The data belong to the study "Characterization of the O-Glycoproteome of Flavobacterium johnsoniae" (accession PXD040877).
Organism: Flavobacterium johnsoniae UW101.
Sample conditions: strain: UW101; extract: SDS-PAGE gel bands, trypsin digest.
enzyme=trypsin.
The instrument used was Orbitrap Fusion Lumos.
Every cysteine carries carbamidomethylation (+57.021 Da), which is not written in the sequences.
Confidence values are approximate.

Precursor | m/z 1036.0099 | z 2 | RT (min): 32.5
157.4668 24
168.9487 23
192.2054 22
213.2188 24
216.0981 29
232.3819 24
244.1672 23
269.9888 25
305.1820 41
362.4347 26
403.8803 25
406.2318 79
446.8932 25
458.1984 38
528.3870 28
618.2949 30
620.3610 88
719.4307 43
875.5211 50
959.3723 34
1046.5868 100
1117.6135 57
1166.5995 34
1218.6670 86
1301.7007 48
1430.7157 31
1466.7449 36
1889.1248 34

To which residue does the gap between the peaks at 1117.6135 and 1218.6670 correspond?
The separation is 101.0535, consistent with threonine (T) at residue mass 101.0477.

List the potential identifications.
NTQNFTM(+15.99)TAGNGVVTLTSAK
Confidence: near certain, 99%
Other contenders: n/a

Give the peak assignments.
b2 216.10, y3 305.18, y4 406.23, b4 458.20, y6 620.36, y7 719.43, y9 875.52, y11 1046.59, y12 1117.61, y13 1218.67, y14-CH4SO 1301.70, y15 1466.74